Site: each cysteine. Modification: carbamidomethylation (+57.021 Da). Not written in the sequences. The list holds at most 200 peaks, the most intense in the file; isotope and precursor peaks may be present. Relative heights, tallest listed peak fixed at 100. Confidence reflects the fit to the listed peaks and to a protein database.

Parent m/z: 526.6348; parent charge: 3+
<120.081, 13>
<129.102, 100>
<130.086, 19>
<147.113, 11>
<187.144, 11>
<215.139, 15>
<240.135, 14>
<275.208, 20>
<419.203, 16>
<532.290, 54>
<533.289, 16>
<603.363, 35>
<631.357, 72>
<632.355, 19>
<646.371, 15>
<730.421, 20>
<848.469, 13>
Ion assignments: y1 +K = 147.113, y2 +K = 275.208, y5 +LEE = 646.371, y7 +TT = 848.469, b3 +FRD = 419.203, b4 +L = 532.290, b5 +V = 631.357, b6 +V = 730.421, y1-H2O = 129.102, y1-NH3 = 130.086, a5 = 603.363, internal TL-CO = 187.144, internal TL = 215.139, imm(F) = 120.081, b4 13C = 533.289, b5 13C = 632.355
Candidate: FRDLVVTTLEEKK
Est. probability: 0.99
Next best: none close
Modifications: none
Precursor error: +0.1 ppm
Cleavages seen: 7 of 12
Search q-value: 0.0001

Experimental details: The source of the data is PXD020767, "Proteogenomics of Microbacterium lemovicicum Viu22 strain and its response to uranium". The analysed material came from Microbacterium sp. LEw-1055. The sample: strain: Viu22. Digested with trypsin. Recorded on Q Exactive HF.